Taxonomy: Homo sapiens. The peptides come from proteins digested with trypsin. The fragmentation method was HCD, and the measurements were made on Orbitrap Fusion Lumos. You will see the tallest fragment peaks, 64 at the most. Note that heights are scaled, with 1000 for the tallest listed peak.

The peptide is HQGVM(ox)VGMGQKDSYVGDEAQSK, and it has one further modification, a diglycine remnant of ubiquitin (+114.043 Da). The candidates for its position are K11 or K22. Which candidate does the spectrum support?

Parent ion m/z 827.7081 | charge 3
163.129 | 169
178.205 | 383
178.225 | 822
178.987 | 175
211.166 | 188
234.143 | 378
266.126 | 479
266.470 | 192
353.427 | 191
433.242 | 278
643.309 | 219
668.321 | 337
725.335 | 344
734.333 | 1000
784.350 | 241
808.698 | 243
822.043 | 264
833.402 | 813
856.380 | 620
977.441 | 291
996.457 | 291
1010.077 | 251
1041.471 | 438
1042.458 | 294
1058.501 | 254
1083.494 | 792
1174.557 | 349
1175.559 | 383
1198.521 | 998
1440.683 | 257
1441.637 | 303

The ions y7+ at 734.333, y8+ at 833.402 and y11+ at 1198.521 fit K11 and not K22. HQGVM(ox)VGMGQK(gg)DSYVGDEAQSK, with K11 as the site.

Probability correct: 0.99
Annotation: 734.333 [y7+] | 1198.521 [y11+] | 833.402 [y8+] | 1083.494 [y10+] | 856.380 [b8+] | 266.126 [b2+] | 1041.471 [b10+] | 234.143 [y2+] | 725.335 [b7+] | 668.321 [b6+] | 996.457 [y9+] | 433.242 [y4+] | 822.043 [precursor-NH3+++] | 1440.683 [y12+]